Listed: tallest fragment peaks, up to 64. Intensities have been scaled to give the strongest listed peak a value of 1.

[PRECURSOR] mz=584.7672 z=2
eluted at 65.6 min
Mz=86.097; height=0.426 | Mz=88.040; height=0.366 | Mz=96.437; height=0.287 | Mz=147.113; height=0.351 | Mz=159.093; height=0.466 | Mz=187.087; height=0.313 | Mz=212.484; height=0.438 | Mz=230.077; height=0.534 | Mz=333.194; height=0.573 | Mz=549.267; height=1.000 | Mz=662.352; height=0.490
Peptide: NDNYLSEWK
ID confidence: high
Lower-ranked matches: nothing close
Chemical formula: C52H73N13O18; Calculated monoisotopic mass: 1167.5197 Da; Bond coverage: 5 of 8; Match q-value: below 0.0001; Precursor neutral mass: 1167.520 Da
Peak labels: 549.267: y4, 333.194: y2, 230.077: b2, 662.352: y5, 159.093: immonium W, 86.097: immonium L/I, 88.040: immonium D, 147.113: y1

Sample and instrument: The sample under study is from Microbacterium sp. Recorded for this sample: strain: Viu2A. For digestion, trypsin was used. The data come from Q Exactive HF.